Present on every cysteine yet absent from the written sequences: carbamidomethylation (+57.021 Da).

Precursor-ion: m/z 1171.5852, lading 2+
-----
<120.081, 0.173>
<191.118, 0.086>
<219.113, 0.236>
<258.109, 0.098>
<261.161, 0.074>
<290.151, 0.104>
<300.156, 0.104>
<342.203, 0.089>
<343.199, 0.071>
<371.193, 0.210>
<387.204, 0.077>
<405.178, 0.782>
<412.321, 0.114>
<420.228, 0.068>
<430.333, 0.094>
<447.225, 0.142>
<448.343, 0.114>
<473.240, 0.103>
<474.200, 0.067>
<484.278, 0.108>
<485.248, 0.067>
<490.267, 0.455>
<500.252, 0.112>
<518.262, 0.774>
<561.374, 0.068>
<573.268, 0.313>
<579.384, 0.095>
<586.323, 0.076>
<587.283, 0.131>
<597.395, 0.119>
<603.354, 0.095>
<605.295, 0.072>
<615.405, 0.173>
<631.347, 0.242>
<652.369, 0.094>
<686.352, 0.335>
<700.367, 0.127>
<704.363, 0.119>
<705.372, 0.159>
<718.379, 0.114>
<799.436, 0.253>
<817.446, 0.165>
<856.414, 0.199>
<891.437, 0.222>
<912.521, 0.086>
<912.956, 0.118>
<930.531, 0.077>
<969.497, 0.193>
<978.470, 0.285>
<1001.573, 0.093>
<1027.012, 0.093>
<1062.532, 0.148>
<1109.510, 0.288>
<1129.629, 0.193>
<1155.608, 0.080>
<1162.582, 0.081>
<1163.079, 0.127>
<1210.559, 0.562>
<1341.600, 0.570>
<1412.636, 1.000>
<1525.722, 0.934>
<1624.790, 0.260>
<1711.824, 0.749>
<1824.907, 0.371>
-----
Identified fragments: y3 (420.228), y5 (705.372), y7 (891.437), y8 (978.470), y9 (1109.510), y10 (1210.559), y11 (1341.600), y12 (1412.636), y13 (1525.722), y14 (1624.790), y15 (1711.824), y15++ (856.414), y16 (1824.907), y16++ (912.956), y17++ (969.497), y18++ (1027.012), y19++ (1062.532), b2 (219.113), b3 (290.151), b4 (405.178), b5 (518.262), b6 (631.347), b7 (718.379), b8 (817.446), b9 (930.531), b10 (1001.573), b5-H2O (500.252), b7-H2O (700.367), b8-H2O (799.436), b9-H2O (912.521), a2 (191.118), a5 (490.267), a6 (603.354), prec-H2O++ (1162.582), prec-NH3++ (1163.079), internal AAD (258.109), internal ADI (300.156), internal DII (342.203), internal AADI (371.193), imm(F) (120.081)
Match: FAADIISVLAMTMSGERECLK, probability 99%
Molecular formula: C100H168N26O32S3
Mass error: +3.3 ppm
Bonds covered: 15 of 20

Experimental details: organism=Homo sapiens. Recorded for this sample: material: bladder tissue; method: LC-MS/MS, Q Exactive HF. Digestion was done with trypsin. Fragmentation = HCD.